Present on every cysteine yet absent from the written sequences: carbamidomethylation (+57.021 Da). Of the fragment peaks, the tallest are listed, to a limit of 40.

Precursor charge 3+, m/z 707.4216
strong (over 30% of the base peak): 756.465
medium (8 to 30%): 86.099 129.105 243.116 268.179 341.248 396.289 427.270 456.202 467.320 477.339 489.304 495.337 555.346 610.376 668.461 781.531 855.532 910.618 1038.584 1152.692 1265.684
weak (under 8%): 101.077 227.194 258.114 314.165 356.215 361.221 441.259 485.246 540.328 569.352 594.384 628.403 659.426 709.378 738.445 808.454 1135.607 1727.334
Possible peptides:
1) KIVDVLLEQNIVPGIKVDK (confidence 0.99)
Mods: none | Monoisotopic mass: 2119.2616 Da | Precursor mass error: -8.8 ppm | Matched intensity: 58% | Bonds covered: 10 of 18 | Precursor neutral mass: 2119.243 Da | Order not shown by the fragments: K1-V3, D4-V5, E8-Q9, G14-I15, V17-K19
Fragment assignments: 86.099 immonium L/I; 129.105 y1-H2O; 258.114 internal EQ; 341.248 b3; 356.215 internal LLE; 361.221 y3; 489.304 y4; 495.337 internal PGIKV; 555.346 b5; 659.426 y6; 738.445 y7-H2O; 756.465 y7; 781.531 b7; 855.532 y8; 1038.584 b9; 1135.607 b10-NH3; 1152.692 b10

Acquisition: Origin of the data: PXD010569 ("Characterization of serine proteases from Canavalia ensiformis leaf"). The material is from Canavalia ensiformis. Digestion enzyme: trypsin. Instrument | Q-Tof micro.